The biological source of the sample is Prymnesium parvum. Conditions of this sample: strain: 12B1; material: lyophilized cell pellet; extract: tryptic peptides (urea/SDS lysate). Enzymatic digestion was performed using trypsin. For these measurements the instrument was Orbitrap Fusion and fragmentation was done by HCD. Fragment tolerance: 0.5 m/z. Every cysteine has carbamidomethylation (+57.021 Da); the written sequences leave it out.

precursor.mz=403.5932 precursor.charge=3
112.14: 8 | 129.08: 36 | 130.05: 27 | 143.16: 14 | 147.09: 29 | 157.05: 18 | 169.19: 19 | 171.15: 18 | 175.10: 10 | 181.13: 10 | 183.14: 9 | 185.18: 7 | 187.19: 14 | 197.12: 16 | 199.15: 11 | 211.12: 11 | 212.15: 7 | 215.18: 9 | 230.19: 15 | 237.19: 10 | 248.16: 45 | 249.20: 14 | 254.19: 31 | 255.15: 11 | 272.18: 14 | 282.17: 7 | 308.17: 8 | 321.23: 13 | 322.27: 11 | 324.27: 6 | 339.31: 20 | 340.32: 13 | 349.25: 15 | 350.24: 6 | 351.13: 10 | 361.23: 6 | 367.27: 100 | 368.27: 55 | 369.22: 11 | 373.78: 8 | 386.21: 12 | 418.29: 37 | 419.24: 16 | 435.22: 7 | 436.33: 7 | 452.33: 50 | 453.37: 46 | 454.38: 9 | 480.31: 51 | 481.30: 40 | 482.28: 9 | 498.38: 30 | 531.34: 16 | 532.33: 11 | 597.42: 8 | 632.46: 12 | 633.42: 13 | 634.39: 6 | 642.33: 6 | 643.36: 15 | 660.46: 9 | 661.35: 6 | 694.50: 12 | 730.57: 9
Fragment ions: 147.09 (y1) | 248.16 (y2) | 361.23 (y3) | 181.13 (y3(2+)) | 418.29 (y4) | 531.34 (y5) | 632.46 (y6) | 254.19 (b2) | 367.27 (b3) | 480.31 (b4) | 230.19 (y2-H2O) | 349.25 (b3-H2O) | 660.46 (b6-H2O) | 452.33 (a4) | 129.08 (a1 or y1-H2O)
Call: RPLLPTIGLTK
Chance of being right: 99%
Modifications: none; Elemental formula: C56H101N15O14; Calculated mass: 1207.7652 Da; Precursor mass error: -6.2 ppm; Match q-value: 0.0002; Species: Prymnesium parvum; Residues the ladder does not order: R1-P2